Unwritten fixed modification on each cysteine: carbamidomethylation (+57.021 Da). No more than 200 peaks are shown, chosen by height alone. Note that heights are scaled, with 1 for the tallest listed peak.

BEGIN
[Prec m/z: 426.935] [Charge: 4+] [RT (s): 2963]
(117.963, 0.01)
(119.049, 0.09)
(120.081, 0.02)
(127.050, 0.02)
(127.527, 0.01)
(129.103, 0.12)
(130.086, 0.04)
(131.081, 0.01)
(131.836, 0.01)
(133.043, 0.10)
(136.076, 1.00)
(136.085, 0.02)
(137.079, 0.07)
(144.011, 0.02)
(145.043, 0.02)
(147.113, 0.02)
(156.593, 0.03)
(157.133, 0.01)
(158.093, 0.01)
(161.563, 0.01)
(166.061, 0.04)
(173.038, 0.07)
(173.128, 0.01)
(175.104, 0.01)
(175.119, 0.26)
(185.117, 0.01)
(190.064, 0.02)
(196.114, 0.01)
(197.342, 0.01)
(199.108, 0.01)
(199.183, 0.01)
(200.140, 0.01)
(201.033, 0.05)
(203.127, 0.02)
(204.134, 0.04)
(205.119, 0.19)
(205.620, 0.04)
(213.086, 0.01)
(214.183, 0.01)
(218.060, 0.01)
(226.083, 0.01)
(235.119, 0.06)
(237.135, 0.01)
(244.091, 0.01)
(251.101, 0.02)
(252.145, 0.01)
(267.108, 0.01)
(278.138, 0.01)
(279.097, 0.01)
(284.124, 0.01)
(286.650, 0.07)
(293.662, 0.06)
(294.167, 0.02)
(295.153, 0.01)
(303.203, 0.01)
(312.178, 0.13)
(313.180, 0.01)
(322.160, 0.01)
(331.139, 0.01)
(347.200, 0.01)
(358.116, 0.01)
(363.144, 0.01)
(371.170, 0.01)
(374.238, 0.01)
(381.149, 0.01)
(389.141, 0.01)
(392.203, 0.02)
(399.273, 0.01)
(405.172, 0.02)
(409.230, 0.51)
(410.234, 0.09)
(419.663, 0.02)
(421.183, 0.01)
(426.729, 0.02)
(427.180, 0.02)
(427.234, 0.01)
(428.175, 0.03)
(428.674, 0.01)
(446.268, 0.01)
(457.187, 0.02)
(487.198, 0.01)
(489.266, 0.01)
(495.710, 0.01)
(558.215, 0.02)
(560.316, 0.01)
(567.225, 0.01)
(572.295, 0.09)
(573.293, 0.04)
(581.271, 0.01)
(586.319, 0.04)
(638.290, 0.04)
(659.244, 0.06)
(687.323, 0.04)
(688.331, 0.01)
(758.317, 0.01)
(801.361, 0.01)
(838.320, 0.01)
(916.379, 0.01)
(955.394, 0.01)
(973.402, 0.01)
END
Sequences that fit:
#1 CGGTVHENYDYPHR - 90%
Modified residues: only the fixed ones
Share of listed intensity explained: 70%
Precursor neutral mass: 1703.711 Da
Stretches of unproven order: C1-G2, G3-Y9
Annotation: imm Y 136.08, y3 409.23, y1 175.12, y3^2 205.12, y2 312.18, a1 133.04, y4 572.30, y3+i 410.23, imm Y+i 137.08, y4^2 286.65, int PH 235.12, y5 687.32, y4+i 573.29, y3^2+i 205.62, y2^2 156.59, y2-H2O 294.17, y3-NH3 392.20, b10-H2O^2 558.22, a2 190.06, b8-NH3^2 419.66, int YD-CO 251.10, b5-H2O 457.19, int VH 237.14, y5+i 688.33, int HE 267.11, y1-NH3 158.09, b2 218.06, b4-H2O 358.12, int HEN-H2O 363.14, int EN-H2O 226.08, y2+i 313.18, y2-NH3 295.15, int YD 279.10, int HEN 381.15, b8-NH3 838.32, int EN 244.09, b10^2 567.23, y4-NH3^2 278.14
Probable co-eluting peptide: NIHAQEPDAVGK [z=3] - y1 147.11, y2 204.13, y3 303.20, y4 374.24, y5 489.27, y6 586.32

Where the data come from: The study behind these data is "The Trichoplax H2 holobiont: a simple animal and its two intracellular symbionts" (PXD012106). Sample: Trichoplax sp. H2. Recorded for this sample: material: whole animals. Proteins were proteolysed with trypsin. The instrument was Q Exactive, and the fragmentation method was HCD.